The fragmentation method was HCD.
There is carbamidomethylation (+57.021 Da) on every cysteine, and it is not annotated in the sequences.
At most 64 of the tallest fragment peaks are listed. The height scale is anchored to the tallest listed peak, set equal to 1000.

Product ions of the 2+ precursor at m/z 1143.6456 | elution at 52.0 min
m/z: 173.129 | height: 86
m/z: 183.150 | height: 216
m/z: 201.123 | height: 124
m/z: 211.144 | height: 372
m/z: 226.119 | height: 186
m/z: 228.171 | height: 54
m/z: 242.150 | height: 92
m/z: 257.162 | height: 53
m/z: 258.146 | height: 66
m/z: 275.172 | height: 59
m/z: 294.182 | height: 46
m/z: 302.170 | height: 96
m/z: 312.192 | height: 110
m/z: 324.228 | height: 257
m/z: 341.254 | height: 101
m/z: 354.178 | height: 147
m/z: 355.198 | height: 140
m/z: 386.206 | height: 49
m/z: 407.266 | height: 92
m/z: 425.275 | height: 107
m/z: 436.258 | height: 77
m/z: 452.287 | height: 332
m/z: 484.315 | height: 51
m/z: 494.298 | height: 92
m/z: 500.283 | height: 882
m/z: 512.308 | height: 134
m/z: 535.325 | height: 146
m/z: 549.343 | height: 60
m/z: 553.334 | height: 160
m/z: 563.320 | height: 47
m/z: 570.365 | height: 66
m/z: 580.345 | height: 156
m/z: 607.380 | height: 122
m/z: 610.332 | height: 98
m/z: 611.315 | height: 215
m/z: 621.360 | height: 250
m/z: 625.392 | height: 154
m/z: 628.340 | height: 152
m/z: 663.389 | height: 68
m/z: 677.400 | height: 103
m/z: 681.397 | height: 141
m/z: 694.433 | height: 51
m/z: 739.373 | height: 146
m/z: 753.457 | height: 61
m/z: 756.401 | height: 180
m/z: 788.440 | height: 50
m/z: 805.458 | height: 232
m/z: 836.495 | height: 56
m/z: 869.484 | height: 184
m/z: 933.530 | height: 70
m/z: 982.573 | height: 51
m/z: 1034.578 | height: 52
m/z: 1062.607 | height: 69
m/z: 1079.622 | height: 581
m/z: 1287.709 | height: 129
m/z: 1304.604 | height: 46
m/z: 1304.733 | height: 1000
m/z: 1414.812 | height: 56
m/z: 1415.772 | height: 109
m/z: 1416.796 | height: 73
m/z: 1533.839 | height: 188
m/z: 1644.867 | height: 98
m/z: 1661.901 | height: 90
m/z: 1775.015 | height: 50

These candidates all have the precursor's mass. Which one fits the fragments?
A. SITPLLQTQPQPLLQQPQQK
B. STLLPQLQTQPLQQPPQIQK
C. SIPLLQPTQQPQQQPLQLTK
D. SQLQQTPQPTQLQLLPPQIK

Candidate A: SITPLLQTQPQPLLQQPQQK.

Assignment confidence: very high
Assigned peaks: 173.129 [a2], 183.150 [PL-CO internal], 201.123 [b2], 211.144 [PL internal], 226.119 [QP internal], 242.150 [LQ internal], 257.162 [y2-H2O], 258.146 [y2-NH3], 275.172 [y2], 294.182 [ITP-H2O internal], 302.170 [b3], 312.192 [ITP internal], 324.228 [PLL internal], 354.178 [QPQ internal], 386.206 [y3-NH3], 425.275 [ITPL internal], 436.258 [PQPL internal], 452.287 [PLLQ internal], 484.315 [a5], 494.298 [b5-H2O], 500.283 [y4], 512.308 [b5], 549.343 [PQPLL internal], 553.334 [PLLQT internal], 580.345 [PLLQQ internal], 607.380 [b6-H2O], 611.315 [y5-NH3], 625.392 [b6], 628.340 [y5], 677.400 [PQPLLQ internal], 681.397 [PLLQTQ internal], 739.373 [y6-NH3], 753.457 [b7], 756.401 [y6], 836.495 [b8-H2O], 869.484 [y7], 1034.578 [y18-H2O++], 1062.607 [y9-NH3], 1079.622 [b10], 1287.709 [b12-NH3], 1304.733 [b12], 1415.772 [y12-NH3], 1533.839 [y13], 1644.867 [y14-NH3], 1661.901 [y14]